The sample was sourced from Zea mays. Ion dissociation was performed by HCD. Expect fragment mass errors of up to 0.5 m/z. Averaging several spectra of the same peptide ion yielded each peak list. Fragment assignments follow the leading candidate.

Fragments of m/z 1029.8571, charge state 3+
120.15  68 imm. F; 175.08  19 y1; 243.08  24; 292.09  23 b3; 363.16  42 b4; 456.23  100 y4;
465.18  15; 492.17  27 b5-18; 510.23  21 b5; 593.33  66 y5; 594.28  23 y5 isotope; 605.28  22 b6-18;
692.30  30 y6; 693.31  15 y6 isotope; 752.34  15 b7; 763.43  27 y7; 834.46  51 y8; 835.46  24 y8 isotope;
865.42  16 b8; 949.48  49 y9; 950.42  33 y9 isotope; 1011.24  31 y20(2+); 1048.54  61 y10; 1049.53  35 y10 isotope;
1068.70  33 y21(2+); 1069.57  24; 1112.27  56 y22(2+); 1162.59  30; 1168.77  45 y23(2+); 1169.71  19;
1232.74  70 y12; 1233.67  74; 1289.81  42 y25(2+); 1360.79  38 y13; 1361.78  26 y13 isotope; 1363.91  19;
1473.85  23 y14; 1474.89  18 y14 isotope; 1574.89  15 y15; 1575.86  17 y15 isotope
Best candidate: GSFAFLELSDGSC[+57.0215]AATLQAIVDAAVHPLAR (99%)
Elemental formula: C136H215N37O43S; Theoretical neutral mass: 3086.5495 Da; Explained intensity: 85%